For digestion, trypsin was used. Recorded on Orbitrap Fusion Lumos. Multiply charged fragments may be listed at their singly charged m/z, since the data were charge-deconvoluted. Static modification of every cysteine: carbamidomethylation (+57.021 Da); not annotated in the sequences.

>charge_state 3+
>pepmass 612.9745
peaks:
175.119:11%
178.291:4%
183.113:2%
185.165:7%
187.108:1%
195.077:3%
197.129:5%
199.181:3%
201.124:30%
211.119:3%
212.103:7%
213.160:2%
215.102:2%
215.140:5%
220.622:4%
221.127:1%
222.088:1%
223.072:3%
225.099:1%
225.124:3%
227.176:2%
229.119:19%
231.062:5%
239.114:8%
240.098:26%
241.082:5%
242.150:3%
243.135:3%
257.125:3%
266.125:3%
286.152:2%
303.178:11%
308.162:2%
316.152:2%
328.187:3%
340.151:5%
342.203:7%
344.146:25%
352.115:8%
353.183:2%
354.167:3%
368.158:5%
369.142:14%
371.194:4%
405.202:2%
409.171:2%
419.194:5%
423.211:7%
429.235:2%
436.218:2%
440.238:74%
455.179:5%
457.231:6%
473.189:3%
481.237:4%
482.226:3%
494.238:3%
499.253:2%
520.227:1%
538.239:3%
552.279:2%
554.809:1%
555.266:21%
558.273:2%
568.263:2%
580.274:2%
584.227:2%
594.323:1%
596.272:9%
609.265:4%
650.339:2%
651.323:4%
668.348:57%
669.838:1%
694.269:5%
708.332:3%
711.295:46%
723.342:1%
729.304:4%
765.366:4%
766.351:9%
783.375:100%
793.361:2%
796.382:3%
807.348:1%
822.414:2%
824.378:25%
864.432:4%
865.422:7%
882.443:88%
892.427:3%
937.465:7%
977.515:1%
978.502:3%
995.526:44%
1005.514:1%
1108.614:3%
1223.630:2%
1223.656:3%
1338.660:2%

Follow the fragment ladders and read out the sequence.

The neutral mass of the precursor (m/z 612.9745, 3+) is 1835.902 Da.

y series, C-terminal residue first, counted from water plus a proton (19.018):
y1 175.119: +156.101 = R
y2 303.178: +128.059 = Q
y3 440.238: +137.060 = H
y4 555.266: +115.028 = D
y5 668.348: +113.082 = L/I
y6 783.375: +115.027 = D
y7 882.443: +99.068 = V
y8 995.526: +113.083 = L/I
y9 1108.614: +113.088 = L/I
y10 1223.630: +115.016 = D
y11 1338.660: +115.030 = D
Gap from the last y ion to MH+: 498.25 = residues left unassigned

Beginning at a proton (1.007), read the b ions from the N-terminus:
b2 257.125: +256.118 = maybe Q + Q
b4 499.253: +242.128 = a mass that would fit E + L/I, or K + N
b6 729.304: +230.051 = maybe D + D

That gives [256.118][242.128]DDLLVDLDHQR; these steps do not settle the rest. Leu and Ile weigh the same, so both are written L.

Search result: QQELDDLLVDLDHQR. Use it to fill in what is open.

Gap 256.118 -> QQ (256.117)
Gap 242.128 -> EL (242.127)
Calculated mass 1835.901 Da; observed 1835.902 Da.

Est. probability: 99%
Fragment assignments: y1 +R = 175.119, y2 +Q = 303.178, y3 +H = 440.238, y3 2+ = 220.622, y4 +D = 555.266, y5 +L = 668.348, y6 +D = 783.375, y7 +V = 882.443, y8 +L = 995.526, y9 +L = 1108.614, y9 2+ = 554.809, y10 +D = 1223.630, y11 +D = 1338.660, y11 2+ = 669.838, b2 +QQ = 257.125, b4 +EL = 499.253, b6 +DD = 729.304, y2-NH3 = 286.152, y3-NH3 = 423.211, y4-NH3 = 538.239, y5-H2O = 650.339, y5-NH3 = 651.323, y6-H2O = 765.366, y6-NH3 = 766.351, y7-H2O = 864.432, y7-NH3 = 865.422, y8-H2O = 977.515, y8-NH3 = 978.502, b2-H2O = 239.114, b2-NH3 = 240.098, b3-H2O = 368.158, b3-NH3 = 369.142, b4-H2O = 481.237, b4-NH3 = 482.226, b5-H2O = 596.272, b6-H2O = 711.295, b7-H2O = 824.378, b8-H2O = 937.465, internal-LV-CO = 185.165, internal-VD-CO = 187.108, internal-LL-CO = 199.181, internal-LD-CO = 201.124, internal-LV = 213.160, internal-VD = 215.102, internal-EL-CO = 215.140, internal-EL-H2O = 225.124, internal-LL = 227.176, internal-LD = 229.119, internal-DD = 231.062, internal-EL = 243.135, internal-HQ = 266.125, internal-LVD = 328.187, internal-DLL = 342.203, internal-LDD = 344.146, internal-QEL-H2O = 353.183, internal-QEL = 371.194, internal-LDDL = 457.231, internal-ELDD = 473.189, internal-LDHQ = 494.238